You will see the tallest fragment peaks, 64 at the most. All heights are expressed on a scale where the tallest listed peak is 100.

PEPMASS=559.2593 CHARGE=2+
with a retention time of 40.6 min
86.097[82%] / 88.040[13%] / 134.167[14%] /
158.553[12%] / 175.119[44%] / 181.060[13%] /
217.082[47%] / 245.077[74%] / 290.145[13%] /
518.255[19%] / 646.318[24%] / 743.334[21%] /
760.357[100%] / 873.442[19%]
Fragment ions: y1 175.119 | y2 290.145 | y4 518.255 | y5 646.318 | y6 760.357 | y7 873.442 | b2 245.077 | y6-NH3 743.334 | a1 88.040 | a2 217.082 | imm(L/I) 86.097
First choice: DELNQEVDR
Certainty: very high
Other candidates: none close
Mods: none
Formula: C44H72N14O20
Calculated mass: 1116.5047 Da
Mass error: -0.6 ppm
Intensity explained: 92%
Backbone bonds with an ion: 6 of 8
Protein's organism: Chlamydomonas reinhardtii

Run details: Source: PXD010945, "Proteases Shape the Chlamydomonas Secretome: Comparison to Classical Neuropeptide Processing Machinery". Derived from Chlamydomonas reinhardtii. Sample details: material: soluble secretome of mating gametes; extract: SDS-PAGE gel slice, tryptic digest. Enzyme used for proteolysis: trypsin. Acquisition instrument: Orbitrap Fusion.